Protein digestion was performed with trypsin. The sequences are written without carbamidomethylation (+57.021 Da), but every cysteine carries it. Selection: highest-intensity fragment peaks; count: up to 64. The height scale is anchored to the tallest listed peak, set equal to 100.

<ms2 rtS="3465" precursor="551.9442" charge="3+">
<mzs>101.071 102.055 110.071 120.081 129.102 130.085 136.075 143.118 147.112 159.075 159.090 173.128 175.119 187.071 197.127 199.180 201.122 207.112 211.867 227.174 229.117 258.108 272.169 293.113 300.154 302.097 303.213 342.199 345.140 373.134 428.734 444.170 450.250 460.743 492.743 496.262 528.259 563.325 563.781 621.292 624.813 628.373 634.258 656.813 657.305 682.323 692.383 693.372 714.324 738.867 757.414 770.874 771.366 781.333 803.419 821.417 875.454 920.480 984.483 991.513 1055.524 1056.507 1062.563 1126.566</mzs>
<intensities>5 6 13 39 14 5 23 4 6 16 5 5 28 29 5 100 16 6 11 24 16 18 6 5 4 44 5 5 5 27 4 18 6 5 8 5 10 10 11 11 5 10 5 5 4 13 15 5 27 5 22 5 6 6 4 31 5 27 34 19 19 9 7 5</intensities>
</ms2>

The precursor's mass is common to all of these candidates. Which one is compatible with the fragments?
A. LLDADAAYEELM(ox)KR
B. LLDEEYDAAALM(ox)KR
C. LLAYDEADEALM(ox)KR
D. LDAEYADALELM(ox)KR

Select A (LLDADAAYEELM(ox)KR).

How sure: 99%
Fragment annotation: 175.119 -> y1+ +R | 303.213 -> y2+ +K | 450.250 -> y3+ +M(ox) | 563.325 -> y4+ +L | 692.383 -> y5+ +E | 821.417 -> y6+ +E | 984.483 -> y7+ +Y | 492.743 -> y7++ | 1055.524 -> y8+ +A | 1126.566 -> y9+ +A | 563.781 -> y9++ | 621.292 -> y10++ +D | 656.813 -> y11++ +A | 714.324 -> y12++ +D | 770.874 -> y13++ +L | 227.174 -> b2+ +LL | 342.199 -> b3+ +D | 528.259 -> b5+ +AD | 628.373 -> y5-CH4SO+ | 757.414 -> y6-CH4SO+ | 803.419 -> y6-H2O+ | 920.480 -> y7-CH4SO+ | 460.743 -> y7-CH4SO++ | 991.513 -> y8-CH4SO+ | 1062.563 -> y9-CH4SO+ | 624.813 -> y11-CH4SO++ | 682.323 -> y12-CH4SO++ | 738.867 -> y13-CH4SO++ | 199.180 -> a2+ | 159.075 -> DA-CO internal | 187.071 -> DA internal | 201.122 -> LD-CO internal | 229.117 -> LD internal | 258.108 -> ADA internal | 293.113 -> YE internal | 300.154 -> LDA internal | 302.097 -> DAD internal | 373.134 -> DADA internal | 102.055 -> imm. E | 136.075 -> imm. Y | 657.305 -> y11++ isotope | 771.366 -> y13++ isotope